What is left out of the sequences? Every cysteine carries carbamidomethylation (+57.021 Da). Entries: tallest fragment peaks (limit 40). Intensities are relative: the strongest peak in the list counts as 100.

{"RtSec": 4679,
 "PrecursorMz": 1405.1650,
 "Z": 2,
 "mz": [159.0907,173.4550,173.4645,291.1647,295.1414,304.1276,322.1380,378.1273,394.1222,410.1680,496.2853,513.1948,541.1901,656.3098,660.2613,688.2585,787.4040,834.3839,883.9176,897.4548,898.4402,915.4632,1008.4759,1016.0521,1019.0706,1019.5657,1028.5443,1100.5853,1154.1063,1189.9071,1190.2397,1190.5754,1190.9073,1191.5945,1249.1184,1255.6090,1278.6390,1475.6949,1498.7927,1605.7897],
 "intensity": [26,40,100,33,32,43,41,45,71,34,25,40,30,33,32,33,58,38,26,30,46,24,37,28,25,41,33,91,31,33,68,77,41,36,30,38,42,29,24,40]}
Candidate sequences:
1) YDDFFLSSTQAQQSYLQGFSHNIL, strong
Modifications: none | Calculated monoisotopic mass: 2808.3031 Da | Error: +4.4 ppm | Measured neutral mass: 2808.315 Da | Termini: one end was not made by the enzyme | Stretches of unproven order: Y1-D3, L6-Q10, A11-Q13, S14-Y15, G18-S20, H21-L24
Marked peaks: b3+ = 394.1222, y7+ = 787.4040, y8-NH3+ = 898.4402, internal DDF = 378.1273, y11+ = 1278.6390, y14+ = 1605.7897, a4+ = 513.1948, internal DFF = 410.1680, b5+ = 688.2585, y9+ = 1028.5443, a5+ = 660.2613, b4+ = 541.1901, y8-H2O+ = 897.4548, y4+ = 496.2853, y8+ = 915.4632

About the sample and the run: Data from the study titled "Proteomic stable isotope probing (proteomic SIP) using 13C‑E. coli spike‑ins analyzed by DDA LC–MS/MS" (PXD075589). Conditions of this sample: organism: mouse gut microbiome with Escherichia coli spike-in; material: feces peptides spiked with E. coli peptides; treatment: 13C-labeled E. coli peptide spike-in; dose: 50 atom% 13C. The peptides result from digestion with trypsin. Data were collected with HCD fragmentation on Orbitrap Fusion.